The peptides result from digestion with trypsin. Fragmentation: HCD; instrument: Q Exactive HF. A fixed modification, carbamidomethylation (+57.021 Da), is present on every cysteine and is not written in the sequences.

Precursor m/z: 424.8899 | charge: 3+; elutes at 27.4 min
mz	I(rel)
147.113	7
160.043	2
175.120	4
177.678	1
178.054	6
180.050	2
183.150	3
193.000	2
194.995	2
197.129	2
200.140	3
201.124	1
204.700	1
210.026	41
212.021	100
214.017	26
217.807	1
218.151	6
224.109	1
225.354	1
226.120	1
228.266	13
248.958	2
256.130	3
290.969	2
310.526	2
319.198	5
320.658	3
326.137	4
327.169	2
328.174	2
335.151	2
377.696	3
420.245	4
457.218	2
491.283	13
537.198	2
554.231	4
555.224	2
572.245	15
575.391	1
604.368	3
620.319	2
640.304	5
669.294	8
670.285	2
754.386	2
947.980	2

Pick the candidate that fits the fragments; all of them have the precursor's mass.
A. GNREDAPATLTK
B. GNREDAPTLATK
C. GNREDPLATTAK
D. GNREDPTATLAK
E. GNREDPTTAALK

C, which is GNREDPLATTAK. Matched b and y fragment ions: 4 for A, 5 for B, 11 for C, 8 for D and 7 for E.

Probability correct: 99%
Ions assigned: 147.113 [y1], 200.140 [y2-H2O], 201.124 [y2-NH3], 218.151 [y2], 319.198 [y3], 328.174 [b3], 335.151 [b6(2+)], 420.245 [y4], 457.218 [b4], 491.283 [y5], 554.231 [b5-H2O], 555.224 [b5-NH3], 572.245 [b5], 604.368 [y6], 669.294 [b6]